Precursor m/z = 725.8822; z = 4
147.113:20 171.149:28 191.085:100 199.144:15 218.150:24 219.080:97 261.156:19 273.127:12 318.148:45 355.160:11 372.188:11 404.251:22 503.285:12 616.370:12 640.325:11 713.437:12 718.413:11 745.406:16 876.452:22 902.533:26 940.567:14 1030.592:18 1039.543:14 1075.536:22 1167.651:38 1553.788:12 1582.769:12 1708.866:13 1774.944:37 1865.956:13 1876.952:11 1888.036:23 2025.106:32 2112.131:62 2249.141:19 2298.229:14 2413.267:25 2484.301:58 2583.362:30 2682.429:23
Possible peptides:
#1 SMVVADSVSHITQHLQHQALNSISVAK: firm
Mods: none
Share of listed intensity explained: 74%
Bond coverage: 16 of 26
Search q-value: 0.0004
Species: Cricetulus griseus
Order taken from the database: S1-M2, S7-V8, T12-Q16, A19-L20, N21-I23, S24-V25
Peak identities: 147.113 y1 | 171.149 internal VV-CO | 191.085 a2 | 199.144 internal VV | 218.150 y2 | 219.080 b2 | 318.148 b3 | 404.251 y4 | 718.413 y7 | 902.533 y9 | 1030.592 y10 | 1167.651 y11 | 1774.944 y16 | 1888.036 y17 | 2025.106 y18 | 2112.131 y19 | 2298.229 y21 | 2413.267 y22 | 2484.301 y23 | 2583.362 y24 | 2682.429 y25

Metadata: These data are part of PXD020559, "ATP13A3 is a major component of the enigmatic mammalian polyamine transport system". Sample organism: Cricetulus griseus. Sample conditions: strain: CHO cells; material: cells; extract: membrane fraction. Peptides were produced with trypsin as the protease. The instrument used was Q Exactive HF. Processing: isotope clusters collapsed and converted to charge 1; other peaks left as measured.